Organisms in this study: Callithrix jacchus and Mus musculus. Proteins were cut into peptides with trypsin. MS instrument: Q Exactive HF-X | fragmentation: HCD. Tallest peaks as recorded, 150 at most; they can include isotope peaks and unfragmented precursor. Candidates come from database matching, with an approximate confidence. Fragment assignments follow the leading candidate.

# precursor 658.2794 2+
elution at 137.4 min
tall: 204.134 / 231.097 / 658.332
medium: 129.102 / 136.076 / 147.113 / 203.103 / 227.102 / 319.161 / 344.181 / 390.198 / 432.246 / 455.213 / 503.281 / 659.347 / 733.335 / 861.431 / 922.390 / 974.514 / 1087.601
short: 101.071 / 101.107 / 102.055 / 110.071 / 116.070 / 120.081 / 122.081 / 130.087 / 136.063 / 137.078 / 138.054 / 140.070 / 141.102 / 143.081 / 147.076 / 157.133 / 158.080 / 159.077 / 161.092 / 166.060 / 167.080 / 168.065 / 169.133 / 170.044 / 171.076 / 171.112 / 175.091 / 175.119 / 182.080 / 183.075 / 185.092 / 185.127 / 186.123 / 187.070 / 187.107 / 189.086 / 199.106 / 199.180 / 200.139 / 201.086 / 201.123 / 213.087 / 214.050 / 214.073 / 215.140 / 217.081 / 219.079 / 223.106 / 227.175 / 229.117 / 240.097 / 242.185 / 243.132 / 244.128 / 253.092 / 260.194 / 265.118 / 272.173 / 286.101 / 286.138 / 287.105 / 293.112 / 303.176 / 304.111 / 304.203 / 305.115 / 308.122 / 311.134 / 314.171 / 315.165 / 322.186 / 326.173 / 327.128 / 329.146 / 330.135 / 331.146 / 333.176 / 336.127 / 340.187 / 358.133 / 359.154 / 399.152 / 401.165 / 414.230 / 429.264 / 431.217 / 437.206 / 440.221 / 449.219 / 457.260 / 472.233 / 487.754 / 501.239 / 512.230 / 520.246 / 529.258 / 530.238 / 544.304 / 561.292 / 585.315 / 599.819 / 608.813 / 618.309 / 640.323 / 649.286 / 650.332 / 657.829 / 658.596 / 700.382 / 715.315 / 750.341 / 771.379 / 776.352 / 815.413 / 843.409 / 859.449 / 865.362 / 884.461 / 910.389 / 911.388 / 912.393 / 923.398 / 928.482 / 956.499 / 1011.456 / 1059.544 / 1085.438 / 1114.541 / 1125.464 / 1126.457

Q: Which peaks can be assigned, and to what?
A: 175.119 -> y1 | 336.127 -> y2 | 449.219 -> y3 | 520.246 -> y4 | 649.286 -> y5 | 750.341 -> y6 | 865.362 -> y7 | 922.390 -> y8 | 1085.438 -> y9 | 231.097 -> b2 | 213.087 -> b2-H2O | 102.055 -> a1 | 203.103 -> a2 | 136.076 -> imm(Y) | 137.078 -> imm(Y) M+1 | 923.398 -> y8 M+1

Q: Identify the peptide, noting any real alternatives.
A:
- ETYGDTEAIC[Carboxymethyl]R (0.98)

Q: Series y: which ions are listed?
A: y1, y2, y3, y4, y5, y6, y7, y8 and y9.

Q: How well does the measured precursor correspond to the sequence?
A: From the calculated m/z, 658.2772, an error of +3.4 ppm follows.

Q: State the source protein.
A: Plasma membrane calcium-transporting ATPase 2 (Atp2b2, Q9R0K7, Mus musculus), residues 48 to 58 (shared; other genes: 1).